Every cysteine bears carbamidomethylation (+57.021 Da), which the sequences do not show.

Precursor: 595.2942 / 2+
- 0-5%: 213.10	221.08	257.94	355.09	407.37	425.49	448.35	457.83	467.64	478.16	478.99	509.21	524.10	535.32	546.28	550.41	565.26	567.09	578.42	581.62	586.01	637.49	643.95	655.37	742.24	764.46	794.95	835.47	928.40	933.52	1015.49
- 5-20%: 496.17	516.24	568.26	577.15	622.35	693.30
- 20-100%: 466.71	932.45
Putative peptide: SAVPAAASSDASR
Conf.: 0.99
Elemental formula: C47H80N16O20
Monoisotopic mass: 1188.5735 Da
Precursor mass error: +0.3 ppm
Bonds covered: 9 of 12
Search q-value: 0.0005
Source protein: Major ampullate spidroin 1D variant 1 (MaSp1D1, A0A8X6QZ34)
Taxon: Nephila pilipes
Observed mass: 1188.574 Da
Peptide ends: one end was not made by the enzyme
Order not fixed by the main ion series: S1-A2, D10-S12
Marked peaks: 448.35 -> y4, 535.32 -> y5, 622.35 -> y6, 693.30 -> y7, 764.46 -> y8, 835.47 -> y9, 932.45 -> y10, 466.71 -> y10++, 516.24 -> y11++, 568.26 -> b7, 655.37 -> b8, 1015.49 -> b12, 933.52 -> y10 isotope

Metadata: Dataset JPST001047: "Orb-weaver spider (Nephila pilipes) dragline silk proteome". The origin of the sample is Nephila pilipes. Proteomic characterisation of dragline silk from the orb-weaver spider Nephila pilipes. Three silk samples were each analysed in three repeated injections; there are no experimental groups. Sample details: material: dragline silk. Proteins were cut into peptides with trypsin. Mass spectrometer: LTQ Orbitrap. The fragment scans are low resolution (about ±0.5 m/z).